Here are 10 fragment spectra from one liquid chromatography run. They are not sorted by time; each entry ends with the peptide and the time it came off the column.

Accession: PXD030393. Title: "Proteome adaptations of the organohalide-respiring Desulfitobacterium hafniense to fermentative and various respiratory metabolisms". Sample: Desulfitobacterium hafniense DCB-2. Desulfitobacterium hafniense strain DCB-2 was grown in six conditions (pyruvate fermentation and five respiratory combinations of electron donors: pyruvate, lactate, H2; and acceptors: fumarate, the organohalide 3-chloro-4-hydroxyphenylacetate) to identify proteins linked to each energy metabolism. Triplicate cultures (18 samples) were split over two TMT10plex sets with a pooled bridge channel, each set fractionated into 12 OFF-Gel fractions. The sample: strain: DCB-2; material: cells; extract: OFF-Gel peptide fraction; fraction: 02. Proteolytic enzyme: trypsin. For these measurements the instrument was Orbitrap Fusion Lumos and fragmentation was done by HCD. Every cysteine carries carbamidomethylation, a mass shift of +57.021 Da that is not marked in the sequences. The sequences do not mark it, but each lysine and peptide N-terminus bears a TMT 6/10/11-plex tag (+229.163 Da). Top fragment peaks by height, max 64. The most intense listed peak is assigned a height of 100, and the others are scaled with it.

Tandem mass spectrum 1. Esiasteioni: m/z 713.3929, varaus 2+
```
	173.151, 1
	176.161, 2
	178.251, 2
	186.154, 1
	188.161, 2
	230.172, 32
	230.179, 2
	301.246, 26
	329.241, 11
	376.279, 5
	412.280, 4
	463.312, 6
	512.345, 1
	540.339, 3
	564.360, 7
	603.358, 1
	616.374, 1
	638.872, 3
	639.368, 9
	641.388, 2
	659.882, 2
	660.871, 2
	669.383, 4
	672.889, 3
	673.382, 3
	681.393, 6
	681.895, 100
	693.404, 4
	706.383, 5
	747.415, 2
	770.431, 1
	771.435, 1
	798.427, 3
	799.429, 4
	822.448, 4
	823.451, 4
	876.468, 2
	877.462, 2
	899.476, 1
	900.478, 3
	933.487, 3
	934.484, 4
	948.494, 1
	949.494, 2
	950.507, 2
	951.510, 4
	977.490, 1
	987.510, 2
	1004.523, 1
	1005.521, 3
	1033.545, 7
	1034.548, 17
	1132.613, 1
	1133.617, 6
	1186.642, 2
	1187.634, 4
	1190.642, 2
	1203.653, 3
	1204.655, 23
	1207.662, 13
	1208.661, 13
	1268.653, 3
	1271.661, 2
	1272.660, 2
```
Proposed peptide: VM[Oxidation]QEETSK (confidence 0.99)
Marked peaks: 376.279 (y1); 463.312 (y2); 564.360 (y3); 693.404 (y4); 822.448 (y5); 950.507 (y6); 329.241 (b1); 933.487 (y6-NH3); 1033.545 (y7-CH4SO); 412.280 (b2-CH4SO); 540.339 (b3-CH4SO); 669.383 (b4-CH4SO); 798.427 (b5-CH4SO); 899.476 (b6-CH4SO); 301.246 (a1); 681.393 (precursor-CH4SO^2+); 230.172 (tag ion)
Eluted at 53.3 min

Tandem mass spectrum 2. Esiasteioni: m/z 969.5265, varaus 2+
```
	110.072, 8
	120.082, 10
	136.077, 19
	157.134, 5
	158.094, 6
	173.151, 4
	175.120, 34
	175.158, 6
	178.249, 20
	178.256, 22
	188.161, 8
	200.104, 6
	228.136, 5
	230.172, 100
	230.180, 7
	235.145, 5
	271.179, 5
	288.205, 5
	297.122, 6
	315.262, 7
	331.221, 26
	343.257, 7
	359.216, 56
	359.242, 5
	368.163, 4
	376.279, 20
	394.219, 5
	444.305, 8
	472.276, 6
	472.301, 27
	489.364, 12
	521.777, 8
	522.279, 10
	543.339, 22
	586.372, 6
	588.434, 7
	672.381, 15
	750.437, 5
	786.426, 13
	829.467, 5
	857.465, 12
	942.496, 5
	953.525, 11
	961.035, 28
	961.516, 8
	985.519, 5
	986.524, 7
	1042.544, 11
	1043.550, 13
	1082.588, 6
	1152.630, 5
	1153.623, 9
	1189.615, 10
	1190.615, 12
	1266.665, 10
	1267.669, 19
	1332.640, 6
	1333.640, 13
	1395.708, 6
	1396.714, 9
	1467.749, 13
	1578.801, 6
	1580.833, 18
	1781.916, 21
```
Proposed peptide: ELAENAQGFYVQAIR (confidence 0.99)
Marked peaks: 175.120 (y1); 288.205 (y2); 359.242 (y3); 586.372 (y5); 953.525 (y8); 1152.630 (y10); 1266.665 (y11); 1395.708 (y12); 359.216 (b1); 472.301 (b2); 543.339 (b3); 672.381 (b4); 786.426 (b5); 857.465 (b6); 985.519 (b7); 1042.544 (b8); 1189.615 (b9); 158.094 (y1-NH3); 271.179 (y2-NH3); 331.221 (a1); 444.305 (a2); 829.467 (a6); 368.163 (internal-GFY); 120.082 (immonium F); 136.077 (immonium Y); 230.172 (tag ion); 1043.550 (b8 isotope); 1190.615 (b9 isotope); 1396.714 (y12 isotope)
Eluted at 93.1 min

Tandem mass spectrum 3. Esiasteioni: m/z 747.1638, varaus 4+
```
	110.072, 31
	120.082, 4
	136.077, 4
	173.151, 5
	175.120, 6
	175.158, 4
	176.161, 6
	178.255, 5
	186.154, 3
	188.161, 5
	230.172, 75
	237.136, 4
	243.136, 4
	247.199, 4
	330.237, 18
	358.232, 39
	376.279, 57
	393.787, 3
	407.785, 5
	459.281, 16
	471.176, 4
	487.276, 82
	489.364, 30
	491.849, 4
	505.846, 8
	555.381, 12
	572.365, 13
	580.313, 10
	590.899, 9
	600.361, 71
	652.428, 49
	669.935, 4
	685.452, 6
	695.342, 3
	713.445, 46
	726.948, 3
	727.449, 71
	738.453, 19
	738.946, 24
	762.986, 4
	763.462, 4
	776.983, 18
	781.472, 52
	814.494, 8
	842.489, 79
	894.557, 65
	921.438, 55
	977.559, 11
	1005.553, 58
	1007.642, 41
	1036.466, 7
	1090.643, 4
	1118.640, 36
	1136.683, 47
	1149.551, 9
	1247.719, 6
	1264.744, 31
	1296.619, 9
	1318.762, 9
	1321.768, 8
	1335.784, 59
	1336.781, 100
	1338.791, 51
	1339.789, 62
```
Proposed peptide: LNKPVVATGDVHFLDPEDEIYR (confidence 0.99)
Marked peaks: 175.120 (y1); 580.313 (y4); 695.342 (y5); 921.438 (y7); 1036.466 (y8); 1149.551 (y9); 1296.619 (y10); 407.785 (b3^2+); 505.846 (b5^2+); 555.381 (b6^2+); 590.899 (b7^2+); 669.935 (b9^2+); 727.449 (b10^2+); 776.983 (b11^2+); 110.072 (immonium H); 120.082 (immonium F); 136.077 (immonium Y); 230.172 (tag ion)
Looks chimeric with: QEIIEYLK [z=2] - 376.279 (y1); 487.276 (b2); 489.364 (y2); 600.361 (b3); 652.428 (y3); 713.445 (b4); 781.472 (y4); 842.489 (b5); 894.557 (y5); 1005.553 (b6); 1007.642 (y6); 1118.640 (b7); 1136.683 (y7)
Eluted at 97.5 min

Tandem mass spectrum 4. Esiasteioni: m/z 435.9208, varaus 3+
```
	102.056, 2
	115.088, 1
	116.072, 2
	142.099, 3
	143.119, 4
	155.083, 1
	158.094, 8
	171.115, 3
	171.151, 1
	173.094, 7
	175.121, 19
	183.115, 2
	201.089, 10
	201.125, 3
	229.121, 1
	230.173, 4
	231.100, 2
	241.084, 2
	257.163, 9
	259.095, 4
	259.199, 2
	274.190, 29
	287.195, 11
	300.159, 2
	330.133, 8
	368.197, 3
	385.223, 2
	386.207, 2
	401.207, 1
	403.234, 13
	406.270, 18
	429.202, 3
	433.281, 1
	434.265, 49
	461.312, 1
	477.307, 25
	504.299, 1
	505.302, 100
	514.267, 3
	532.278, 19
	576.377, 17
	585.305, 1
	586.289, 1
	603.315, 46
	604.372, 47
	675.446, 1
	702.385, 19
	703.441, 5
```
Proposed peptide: GFAVVAEEVR (confidence 0.99)
Marked peaks: 175.121 (y1); 274.190 (y2); 403.234 (y3); 532.278 (y4); 603.315 (y5); 702.385 (y6); 287.195 (b1); 434.265 (b2); 505.302 (b3); 604.372 (b4); 703.441 (b5); 158.094 (y1-NH3); 257.163 (y2-NH3); 385.223 (y3-H2O); 386.207 (y3-NH3); 514.267 (y4-H2O); 585.305 (y5-H2O); 586.289 (y5-NH3); 259.199 (a1); 406.270 (a2); 477.307 (a3); 576.377 (a4); 675.446 (a5); 143.119 (internal-AV-CO); 171.115 (internal-AV); 173.094 (internal-AE-CO); 201.089 (internal-AE); 201.125 (internal-EV-CO); 229.121 (internal-EV); 231.100 (internal-EE-CO); 241.084 (internal-EE-H2O); 259.095 (internal-EE); 300.159 (internal-VAE); 330.133 (internal-AEE); 429.202 (internal-VAEE); 102.056 (immonium E); 230.173 (tag ion)
Eluted at 86.1 min

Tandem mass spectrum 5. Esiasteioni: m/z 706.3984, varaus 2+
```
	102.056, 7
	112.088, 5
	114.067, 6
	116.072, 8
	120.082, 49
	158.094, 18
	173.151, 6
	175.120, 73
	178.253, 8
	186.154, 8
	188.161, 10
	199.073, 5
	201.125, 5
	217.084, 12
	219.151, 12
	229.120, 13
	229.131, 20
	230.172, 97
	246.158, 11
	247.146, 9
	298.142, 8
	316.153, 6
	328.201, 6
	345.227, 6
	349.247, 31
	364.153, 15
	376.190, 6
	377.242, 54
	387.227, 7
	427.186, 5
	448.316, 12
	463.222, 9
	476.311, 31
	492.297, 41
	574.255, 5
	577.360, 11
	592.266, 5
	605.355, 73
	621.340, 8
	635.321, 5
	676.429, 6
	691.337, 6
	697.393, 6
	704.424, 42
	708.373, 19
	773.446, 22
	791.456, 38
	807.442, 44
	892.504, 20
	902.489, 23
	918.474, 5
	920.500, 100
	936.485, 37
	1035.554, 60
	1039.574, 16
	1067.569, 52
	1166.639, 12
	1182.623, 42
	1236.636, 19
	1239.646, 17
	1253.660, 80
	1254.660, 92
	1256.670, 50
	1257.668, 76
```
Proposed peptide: FVEVSEFVAR (confidence 0.99)
Marked peaks: 175.120 (y1); 246.158 (y2); 345.227 (y3); 492.297 (y4); 621.340 (y5); 708.373 (y6); 807.442 (y7); 936.485 (y8); 1035.554 (y9); 377.242 (b1); 476.311 (b2); 605.355 (b3); 704.424 (b4); 791.456 (b5); 920.500 (b6); 1067.569 (b7); 1166.639 (b8); 158.094 (y1-NH3); 229.131 (y2-NH3); 328.201 (y3-NH3); 918.474 (y8-H2O); 773.446 (b5-H2O); 902.489 (b6-H2O); 349.247 (a1); 448.316 (a2); 577.360 (a3); 676.429 (a4); 892.504 (a6); 1039.574 (a7); 697.393 (precursor-H2O^2+); 199.073 (internal-SE-H2O); 201.125 (internal-VE-CO); 217.084 (internal-SE); 219.151 (internal-FV-CO); 229.120 (internal-VE); 247.146 (internal-FV); 298.142 (internal-EVS-H2O); 316.153 (internal-EVS); 364.153 (internal-SEF); 376.190 (internal-EFV); 463.222 (internal-VSEF); 102.056 (immonium E); 112.088 (immonium R-NH3); 120.082 (immonium F); 230.172 (tag ion)
Eluted at 100.0 min

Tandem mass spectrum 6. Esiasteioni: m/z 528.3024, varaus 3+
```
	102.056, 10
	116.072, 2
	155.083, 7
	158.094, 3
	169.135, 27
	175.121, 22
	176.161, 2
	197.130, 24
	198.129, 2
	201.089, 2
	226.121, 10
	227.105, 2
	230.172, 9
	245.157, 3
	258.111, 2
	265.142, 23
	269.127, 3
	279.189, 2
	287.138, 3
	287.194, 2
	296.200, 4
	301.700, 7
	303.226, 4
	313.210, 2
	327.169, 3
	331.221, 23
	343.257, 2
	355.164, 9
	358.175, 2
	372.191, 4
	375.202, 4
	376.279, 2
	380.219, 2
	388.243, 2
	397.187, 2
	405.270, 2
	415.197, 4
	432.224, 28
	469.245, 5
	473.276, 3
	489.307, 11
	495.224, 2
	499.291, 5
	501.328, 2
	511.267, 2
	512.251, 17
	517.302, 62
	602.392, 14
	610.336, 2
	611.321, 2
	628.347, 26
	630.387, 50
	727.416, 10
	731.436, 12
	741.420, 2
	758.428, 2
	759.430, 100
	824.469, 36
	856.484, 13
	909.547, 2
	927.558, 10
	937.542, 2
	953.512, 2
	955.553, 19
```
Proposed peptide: TWIEPVVPGAER (confidence 0.99)
Marked peaks: 175.121 (y1); 375.202 (y3); 432.224 (y4); 265.142 (y5^2+); 628.347 (y6); 727.416 (y7); 824.469 (y8); 953.512 (y9); 331.221 (b1); 517.302 (b2); 630.387 (b3); 759.430 (b4); 856.484 (b5); 955.553 (b6); 158.094 (y1-NH3); 287.138 (y2-NH3); 358.175 (y3-NH3); 415.197 (y4-NH3); 511.267 (y5-H2O); 512.251 (y5-NH3); 610.336 (y6-H2O); 611.321 (y6-NH3); 499.291 (b2-H2O); 741.420 (b4-H2O); 937.542 (b6-H2O); 303.226 (a1); 489.307 (a2); 602.392 (a3); 731.436 (a4); 927.558 (a6); 155.083 (internal-PG); 169.135 (internal-PV-CO); 197.130 (internal-PV); 201.089 (internal-AE); 226.121 (internal-PGA); 227.105 (internal-EP); 258.111 (internal-GAE); 296.200 (internal-PVV); 355.164 (internal-PGAE); 102.056 (immonium E); 230.172 (tag ion)
Eluted at 94.3 min

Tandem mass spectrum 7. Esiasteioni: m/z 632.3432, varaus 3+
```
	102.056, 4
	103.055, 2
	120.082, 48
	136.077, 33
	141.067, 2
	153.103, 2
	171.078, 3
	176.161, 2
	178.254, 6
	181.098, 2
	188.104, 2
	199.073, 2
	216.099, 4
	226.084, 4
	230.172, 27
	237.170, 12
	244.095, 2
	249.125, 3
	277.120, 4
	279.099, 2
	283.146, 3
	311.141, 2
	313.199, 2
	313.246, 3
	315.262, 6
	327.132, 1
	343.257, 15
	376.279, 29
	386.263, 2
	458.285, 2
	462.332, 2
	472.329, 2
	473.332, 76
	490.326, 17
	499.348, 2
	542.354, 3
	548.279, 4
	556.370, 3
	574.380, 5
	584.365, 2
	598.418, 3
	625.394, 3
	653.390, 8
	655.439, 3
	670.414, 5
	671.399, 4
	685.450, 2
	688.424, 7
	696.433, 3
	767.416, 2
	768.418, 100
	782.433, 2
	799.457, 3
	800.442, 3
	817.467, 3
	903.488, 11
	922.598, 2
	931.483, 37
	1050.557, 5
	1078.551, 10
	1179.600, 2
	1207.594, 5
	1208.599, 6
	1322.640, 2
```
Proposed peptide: LFYDYFENTPK (confidence 0.99)
Marked peaks: 376.279 (y1); 473.332 (y2); 237.170 (y2^2+); 574.380 (y3); 688.424 (y4); 817.467 (y5); 343.257 (b1); 490.326 (b2); 653.390 (b3); 768.418 (b4); 931.483 (b5); 1078.551 (b6); 1207.594 (b7); 556.370 (y3-H2O); 670.414 (y4-H2O); 671.399 (y4-NH3); 799.457 (y5-H2O); 800.442 (y5-NH3); 315.262 (a1); 462.332 (a2); 625.394 (a3); 903.488 (a5); 1050.557 (a6); 1179.600 (a7); 188.104 (internal-NT-CO); 216.099 (internal-NT); 226.084 (internal-EN-H2O); 244.095 (internal-EN); 249.125 (internal-FE-CO); 277.120 (internal-FE); 279.099 (internal-YD); 283.146 (internal-FY-CO); 311.141 (internal-FY); 102.056 (immonium E); 120.082 (immonium F); 136.077 (immonium Y); 230.172 (tag ion); 1208.599 (b7 isotope)
Eluted at 110.4 min

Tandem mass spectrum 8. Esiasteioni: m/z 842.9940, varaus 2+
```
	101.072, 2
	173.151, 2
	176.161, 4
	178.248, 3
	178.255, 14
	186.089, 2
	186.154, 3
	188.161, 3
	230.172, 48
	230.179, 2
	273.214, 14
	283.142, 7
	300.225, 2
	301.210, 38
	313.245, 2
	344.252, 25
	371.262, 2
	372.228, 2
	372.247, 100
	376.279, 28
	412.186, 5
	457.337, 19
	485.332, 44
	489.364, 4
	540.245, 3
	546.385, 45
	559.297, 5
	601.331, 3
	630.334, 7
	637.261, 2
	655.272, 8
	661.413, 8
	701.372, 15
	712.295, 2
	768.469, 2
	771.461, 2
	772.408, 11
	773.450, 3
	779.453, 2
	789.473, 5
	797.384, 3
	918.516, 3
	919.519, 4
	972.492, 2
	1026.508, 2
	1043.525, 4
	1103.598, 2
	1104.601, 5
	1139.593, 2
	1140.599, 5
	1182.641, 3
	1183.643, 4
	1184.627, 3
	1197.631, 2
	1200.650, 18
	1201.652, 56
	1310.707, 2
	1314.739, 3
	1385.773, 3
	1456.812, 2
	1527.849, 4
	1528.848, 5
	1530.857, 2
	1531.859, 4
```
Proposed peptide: AAIPGQEQDGIK (confidence 0.99)
Marked peaks: 376.279 (y1); 489.364 (y2); 546.385 (y3); 661.413 (y4); 789.473 (y5); 918.516 (y6); 1103.598 (y8); 1200.650 (y9); 301.210 (b1); 372.247 (b2); 485.332 (b3); 1139.593 (b9); 771.461 (y5-H2O); 1182.641 (y9-H2O); 273.214 (a1); 344.252 (a2); 457.337 (a3); 186.089 (internal-GQ); 283.142 (internal-PGQ); 412.186 (internal-PGQE); 540.245 (internal-PGQEQ); 655.272 (internal-PGQEQD); 101.072 (immonium Q); 230.172 (tag ion); 1183.643 (y9-H2O isotope)
Eluted at 73.2 min

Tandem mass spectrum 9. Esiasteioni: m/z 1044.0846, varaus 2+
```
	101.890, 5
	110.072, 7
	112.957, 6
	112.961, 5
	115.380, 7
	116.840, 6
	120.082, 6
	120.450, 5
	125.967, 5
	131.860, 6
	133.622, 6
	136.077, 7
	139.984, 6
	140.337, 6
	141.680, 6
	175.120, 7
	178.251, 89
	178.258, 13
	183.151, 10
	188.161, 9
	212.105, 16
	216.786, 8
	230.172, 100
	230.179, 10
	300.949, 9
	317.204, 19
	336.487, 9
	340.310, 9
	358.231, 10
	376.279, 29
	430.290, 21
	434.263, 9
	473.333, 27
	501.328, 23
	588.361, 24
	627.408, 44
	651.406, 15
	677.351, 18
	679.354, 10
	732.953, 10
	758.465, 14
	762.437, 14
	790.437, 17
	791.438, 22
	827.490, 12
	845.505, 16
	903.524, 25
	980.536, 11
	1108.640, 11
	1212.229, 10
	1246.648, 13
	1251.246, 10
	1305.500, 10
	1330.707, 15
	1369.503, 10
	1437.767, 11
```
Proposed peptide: SLASVASVYAEEFQK (confidence 0.99)
Marked peaks: 376.279 (y1); 651.406 (y3); 980.536 (y6); 317.204 (b1); 430.290 (b2); 501.328 (b3); 588.361 (b4); 758.465 (b6); 845.505 (b7); 762.437 (y4-H2O); 827.490 (b7-H2O); 473.333 (a3); 120.082 (immonium F); 136.077 (immonium Y); 230.172 (tag ion)
Eluted at 109.8 min

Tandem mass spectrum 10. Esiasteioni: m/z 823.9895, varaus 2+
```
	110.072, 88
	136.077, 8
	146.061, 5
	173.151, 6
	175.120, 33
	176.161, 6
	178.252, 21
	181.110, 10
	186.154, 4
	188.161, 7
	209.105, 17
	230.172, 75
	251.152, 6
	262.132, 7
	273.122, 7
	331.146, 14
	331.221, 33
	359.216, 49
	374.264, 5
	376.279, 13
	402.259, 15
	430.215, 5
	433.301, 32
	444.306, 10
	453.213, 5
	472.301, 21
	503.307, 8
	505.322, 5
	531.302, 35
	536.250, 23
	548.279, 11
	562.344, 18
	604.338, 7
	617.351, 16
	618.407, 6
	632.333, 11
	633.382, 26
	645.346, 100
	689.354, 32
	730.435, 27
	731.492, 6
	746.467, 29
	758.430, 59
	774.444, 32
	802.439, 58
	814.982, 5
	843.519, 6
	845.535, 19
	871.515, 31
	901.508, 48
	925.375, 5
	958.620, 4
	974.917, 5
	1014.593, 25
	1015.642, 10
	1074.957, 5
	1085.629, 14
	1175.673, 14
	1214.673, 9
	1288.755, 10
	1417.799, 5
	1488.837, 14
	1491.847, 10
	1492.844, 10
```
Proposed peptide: EICGLVLAEGK (confidence 0.99)
Marked peaks: 376.279 (y1); 433.301 (y2); 562.344 (y3); 633.382 (y4); 746.467 (y5); 845.535 (y6); 958.620 (y7); 1015.642 (y8); 1175.673 (y9); 1288.755 (y10); 359.216 (b1); 472.301 (b2); 632.333 (b3); 689.354 (b4); 802.439 (b5); 901.508 (b6); 1014.593 (b7); 1085.629 (b8); 1214.673 (b9); 331.221 (a1); 444.306 (a2); 604.338 (a3); 774.444 (a5); 814.982 (precursor-H2O^2+); 331.146 (internal-ICG); 430.215 (internal-CGLV); 230.172 (tag ion)
Eluted at 96.2 min